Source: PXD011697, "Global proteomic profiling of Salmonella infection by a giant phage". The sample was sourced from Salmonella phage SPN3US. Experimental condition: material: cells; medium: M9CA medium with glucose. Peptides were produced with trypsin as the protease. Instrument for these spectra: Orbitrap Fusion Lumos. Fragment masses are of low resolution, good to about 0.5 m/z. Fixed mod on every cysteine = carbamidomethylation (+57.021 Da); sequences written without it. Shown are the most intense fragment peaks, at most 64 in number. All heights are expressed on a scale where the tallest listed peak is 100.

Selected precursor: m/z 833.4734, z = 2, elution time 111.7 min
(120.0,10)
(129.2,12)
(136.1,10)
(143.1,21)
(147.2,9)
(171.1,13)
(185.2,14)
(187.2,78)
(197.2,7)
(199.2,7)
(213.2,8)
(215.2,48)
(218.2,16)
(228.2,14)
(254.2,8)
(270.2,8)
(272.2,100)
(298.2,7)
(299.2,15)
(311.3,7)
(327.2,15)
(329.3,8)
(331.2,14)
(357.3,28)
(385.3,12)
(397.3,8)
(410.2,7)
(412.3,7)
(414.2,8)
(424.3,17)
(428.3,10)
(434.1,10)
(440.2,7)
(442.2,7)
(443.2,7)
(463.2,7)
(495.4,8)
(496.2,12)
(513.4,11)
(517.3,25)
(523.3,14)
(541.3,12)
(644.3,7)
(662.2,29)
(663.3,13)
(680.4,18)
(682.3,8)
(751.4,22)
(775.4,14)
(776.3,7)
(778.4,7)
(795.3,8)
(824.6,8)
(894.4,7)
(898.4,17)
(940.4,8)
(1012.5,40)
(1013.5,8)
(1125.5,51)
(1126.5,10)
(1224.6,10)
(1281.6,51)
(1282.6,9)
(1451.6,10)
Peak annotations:
b3: 272.2
a2: 187.2
y9: 1125.5
y11: 1281.6
b2: 215.2
y8: 1012.5
a4: 357.3
y4: 517.3
y6: 751.4
y5: 680.4
y7: 898.4
b5-H2O: 424.3
y2: 218.2
b6-H2O: 523.3
y3: 331.2
b6: 541.3
b4: 385.3
a6: 513.4
y9 isotope: 1126.5
y10: 1224.6
immonium F: 120.0
immonium Y: 136.1
y11 isotope: 1282.6
y1: 147.2
b3-H2O: 254.2
p-H2O++: 824.6
y8 isotope: 1013.5
a5: 414.2
b2-H2O: 197.2
b5: 442.2
Match: TLGIGVINFAYWLAK
Match confidence: firm
Could also be: n/a
Theoretical neutral mass: 1664.9290 Da | Precursor error: +1.9 ppm | Explained intensity: 66% | Cleavages seen: 13 of 14 | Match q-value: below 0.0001 | Observed mass: 1664.932 Da